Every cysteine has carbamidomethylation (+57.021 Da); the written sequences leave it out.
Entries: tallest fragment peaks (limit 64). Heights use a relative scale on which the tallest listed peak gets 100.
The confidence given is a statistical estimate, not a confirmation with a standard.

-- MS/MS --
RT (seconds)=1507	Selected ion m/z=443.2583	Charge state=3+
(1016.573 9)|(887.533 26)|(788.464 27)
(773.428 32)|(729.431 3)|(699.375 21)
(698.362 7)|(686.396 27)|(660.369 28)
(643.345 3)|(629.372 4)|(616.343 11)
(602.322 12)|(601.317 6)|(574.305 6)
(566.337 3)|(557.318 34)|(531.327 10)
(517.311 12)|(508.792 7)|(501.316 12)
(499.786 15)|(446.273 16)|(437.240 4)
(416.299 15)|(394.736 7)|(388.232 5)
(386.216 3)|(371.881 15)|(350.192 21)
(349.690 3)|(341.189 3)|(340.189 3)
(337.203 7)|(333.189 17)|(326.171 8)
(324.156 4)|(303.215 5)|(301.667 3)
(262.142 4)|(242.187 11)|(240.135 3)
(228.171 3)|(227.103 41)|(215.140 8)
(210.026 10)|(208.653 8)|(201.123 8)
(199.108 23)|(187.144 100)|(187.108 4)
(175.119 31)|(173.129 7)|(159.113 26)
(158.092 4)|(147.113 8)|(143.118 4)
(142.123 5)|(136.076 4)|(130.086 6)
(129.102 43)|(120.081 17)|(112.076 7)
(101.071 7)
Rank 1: TIPEVKEDLKR
How sure: 0.99
PTMs: none | Calculated monoisotopic mass: 1326.7507 Da | Precursor mass error: +1.8 ppm | Bonds covered: 9 of 10 | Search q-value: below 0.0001 | Protein: Uncharacterized protein (KIW84_070403, A0A9D4VHR2) | Neutral mass: 1326.753 Da | Stretches of unproven order: T1-I2
Fragment matches:
175.119 y1
303.215 y2
416.299 y3
208.653 y3^2+
531.327 y4
660.369 y5
788.464 y6
394.736 y6^2+
887.533 y7
1016.573 y8
508.792 y8^2+
557.318 y9^2+
371.881 y9^3+
215.140 b2
158.092 y1-NH3
643.345 y5-NH3
499.786 y8-H2O^2+
187.144 a2
199.108 internal-PE-CO
227.103 internal-PE
228.171 internal-VK
242.187 internal-LK
326.171 internal-PEV
340.189 internal-IPE

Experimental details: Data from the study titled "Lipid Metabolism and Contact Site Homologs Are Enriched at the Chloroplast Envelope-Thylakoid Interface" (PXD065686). The sample was prepared from Lathyrus oleraceus. The sample: material: chloroplast membrane fraction; extract: sucrose gradient membrane fraction, in-gel tryptic digest. Proteins were cut into peptides with trypsin. Tandem mass spectra were obtained on Orbitrap Eclipse.